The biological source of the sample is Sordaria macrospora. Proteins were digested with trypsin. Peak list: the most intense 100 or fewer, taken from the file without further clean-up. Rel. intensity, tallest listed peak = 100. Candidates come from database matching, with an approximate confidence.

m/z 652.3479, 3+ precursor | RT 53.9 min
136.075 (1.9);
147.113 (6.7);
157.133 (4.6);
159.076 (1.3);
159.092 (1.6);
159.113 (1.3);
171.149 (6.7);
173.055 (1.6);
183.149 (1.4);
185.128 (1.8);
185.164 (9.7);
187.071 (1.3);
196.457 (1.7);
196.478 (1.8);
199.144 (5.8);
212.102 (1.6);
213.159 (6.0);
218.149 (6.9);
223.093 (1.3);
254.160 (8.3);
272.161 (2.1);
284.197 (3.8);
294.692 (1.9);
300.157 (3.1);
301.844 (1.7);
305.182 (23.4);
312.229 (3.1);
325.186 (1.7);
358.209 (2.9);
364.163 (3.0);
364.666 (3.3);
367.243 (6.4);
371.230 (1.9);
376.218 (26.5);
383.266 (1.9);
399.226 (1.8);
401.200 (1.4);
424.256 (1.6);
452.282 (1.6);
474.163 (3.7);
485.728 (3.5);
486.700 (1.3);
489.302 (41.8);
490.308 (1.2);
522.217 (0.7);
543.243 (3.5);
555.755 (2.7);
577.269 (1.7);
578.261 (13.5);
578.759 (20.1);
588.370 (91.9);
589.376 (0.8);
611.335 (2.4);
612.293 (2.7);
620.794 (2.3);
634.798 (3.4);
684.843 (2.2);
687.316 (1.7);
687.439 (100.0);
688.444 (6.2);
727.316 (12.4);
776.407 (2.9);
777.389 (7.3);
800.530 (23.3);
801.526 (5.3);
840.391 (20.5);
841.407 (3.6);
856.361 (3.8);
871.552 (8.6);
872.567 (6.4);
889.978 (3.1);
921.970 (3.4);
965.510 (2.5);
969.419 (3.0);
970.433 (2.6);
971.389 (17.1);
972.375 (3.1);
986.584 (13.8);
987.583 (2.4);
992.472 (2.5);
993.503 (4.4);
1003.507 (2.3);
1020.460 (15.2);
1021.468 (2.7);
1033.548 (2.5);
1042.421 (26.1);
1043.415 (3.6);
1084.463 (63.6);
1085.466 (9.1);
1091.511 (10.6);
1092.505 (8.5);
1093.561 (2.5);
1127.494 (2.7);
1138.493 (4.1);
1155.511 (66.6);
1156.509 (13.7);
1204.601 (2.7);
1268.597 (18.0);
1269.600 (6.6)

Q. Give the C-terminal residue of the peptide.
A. Lysine (K).

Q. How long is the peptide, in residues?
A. Number of residues: 18.

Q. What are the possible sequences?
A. LPRPM(ox)NDEDALVVIASAK 0.99

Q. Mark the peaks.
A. y7 at 687.44; y6 at 588.37; b10 at 1155.51; b9 at 1084.46; y5 at 489.30; y4 at 376.22; y3 at 305.18; y8 at 800.53; b7 at 840.39; b11 at 1268.60; y10 at 986.58; b10 M+1 at 1156.51; b10++ at 578.26; PRPM(ox)ND internal at 727.32; b10-CH4SO at 1091.51; LV-CO internal at 185.16; b9 M+1 at 1085.47; y9 at 871.55; b10-CH4SO M+1 at 1092.51; PR internal at 254.16; y2 at 218.15; VV-CO internal at 171.15; y1 at 147.11; b11 M+1 at 1269.60; b3 at 367.24; y7 M+1 at 688.44; LV internal at 213.16; VV internal at 199.14; y8 M+1 at 801.53; AL-CO internal at 157.13; b10-NH3 at 1138.49; ALV internal at 284.20; PM(ox)ND internal at 474.16; b11++ at 634.80; DAL internal at 300.16; LVV internal at 312.23; b7-CH4SO at 776.41; y4-H2O at 358.21; b11-CH4SO at 1204.60; PRPM(ox)N internal at 612.29; b5 at 611.34; y10 M+1 at 987.58; IAS internal at 272.16; ALVV internal at 383.27; VIAS internal at 371.23; y6++ at 294.69; AL internal at 185.13; DALV internal at 399.23; a2 at 183.15; AS internal at 159.08; DA internal at 187.07; y5 M+1 at 490.31; y6 M+1 at 589.38